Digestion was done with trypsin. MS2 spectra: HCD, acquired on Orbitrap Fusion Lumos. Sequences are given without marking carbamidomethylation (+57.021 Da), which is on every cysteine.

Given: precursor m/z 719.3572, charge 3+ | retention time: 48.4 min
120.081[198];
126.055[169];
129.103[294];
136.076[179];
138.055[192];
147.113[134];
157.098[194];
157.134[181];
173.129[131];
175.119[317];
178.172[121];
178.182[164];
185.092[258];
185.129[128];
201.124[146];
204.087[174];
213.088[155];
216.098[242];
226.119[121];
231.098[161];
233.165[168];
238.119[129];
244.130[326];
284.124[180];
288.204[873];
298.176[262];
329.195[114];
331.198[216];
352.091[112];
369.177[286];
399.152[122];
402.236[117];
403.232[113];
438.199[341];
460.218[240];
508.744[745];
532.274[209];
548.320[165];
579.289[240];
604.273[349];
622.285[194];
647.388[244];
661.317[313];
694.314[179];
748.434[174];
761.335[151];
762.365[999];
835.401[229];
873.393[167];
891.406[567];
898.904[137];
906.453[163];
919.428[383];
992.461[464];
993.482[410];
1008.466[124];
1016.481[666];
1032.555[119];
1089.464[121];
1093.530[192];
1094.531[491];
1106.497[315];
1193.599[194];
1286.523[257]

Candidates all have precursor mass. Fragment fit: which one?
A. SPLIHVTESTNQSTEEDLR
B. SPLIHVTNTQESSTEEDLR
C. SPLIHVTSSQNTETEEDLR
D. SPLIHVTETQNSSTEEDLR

C, namely SPLIHVTSSQNTETEEDLR.

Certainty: 0.99
Assigned peaks:
m/z 157.098: a2+
m/z 175.119: y1+
m/z 185.092: b2+
m/z 288.204: y2+
m/z 298.176: b3+
m/z 403.232: y3+
m/z 532.274: y4+
m/z 548.320: b5+
m/z 647.388: b6+
m/z 661.317: y5+
m/z 748.434: b7+
m/z 762.365: y6+
m/z 891.406: y7+
m/z 992.461: y8+
m/z 1032.555: b10-H2O+
m/z 1089.464: y9-NH3+
m/z 1106.497: y9+